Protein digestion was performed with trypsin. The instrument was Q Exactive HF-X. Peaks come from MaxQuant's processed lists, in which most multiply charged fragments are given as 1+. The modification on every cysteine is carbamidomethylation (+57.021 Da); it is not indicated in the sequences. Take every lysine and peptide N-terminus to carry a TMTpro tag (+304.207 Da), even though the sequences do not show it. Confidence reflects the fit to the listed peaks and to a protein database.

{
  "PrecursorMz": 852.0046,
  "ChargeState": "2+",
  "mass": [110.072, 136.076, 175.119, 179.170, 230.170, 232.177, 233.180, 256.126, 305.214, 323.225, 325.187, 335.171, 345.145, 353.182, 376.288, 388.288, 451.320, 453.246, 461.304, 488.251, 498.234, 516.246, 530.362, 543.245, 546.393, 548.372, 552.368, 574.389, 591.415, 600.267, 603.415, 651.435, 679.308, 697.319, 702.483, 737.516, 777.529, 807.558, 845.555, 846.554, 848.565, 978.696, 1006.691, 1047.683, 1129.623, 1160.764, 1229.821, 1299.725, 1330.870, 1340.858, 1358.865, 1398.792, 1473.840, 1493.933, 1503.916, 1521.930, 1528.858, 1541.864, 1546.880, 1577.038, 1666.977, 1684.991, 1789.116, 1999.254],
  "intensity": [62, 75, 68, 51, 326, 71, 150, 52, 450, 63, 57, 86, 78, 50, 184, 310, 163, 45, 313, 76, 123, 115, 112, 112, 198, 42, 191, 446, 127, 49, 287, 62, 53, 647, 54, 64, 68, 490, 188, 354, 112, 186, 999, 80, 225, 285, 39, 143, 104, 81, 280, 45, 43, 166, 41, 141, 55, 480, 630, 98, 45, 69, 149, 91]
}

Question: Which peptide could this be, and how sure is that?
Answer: VGIKPGPTYY - 99%

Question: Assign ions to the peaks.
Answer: 136.076 (Imm-Y), 305.214 (tag ion), 345.145 (y2), 353.182 (internal PGPT), 376.288 (a1), 461.304 (b2), 516.246 (internal PGPTY), 530.362 (internal KP), 543.245 (y4), 546.393 (a3), 574.389 (b3), 600.267 (y5), 603.415 (internal GIK), 679.308 (y6-H2O), 697.319 (y6), 978.696 (a4), 1006.691 (b4), 1129.623 (y7), 1160.764 (b6), 1299.725 (y9), 1330.870 (a8), 1340.858 (b8-H2O), 1358.865 (b8), 1493.933 (a9), 1503.916 (b9-H2O), 1521.930 (b9)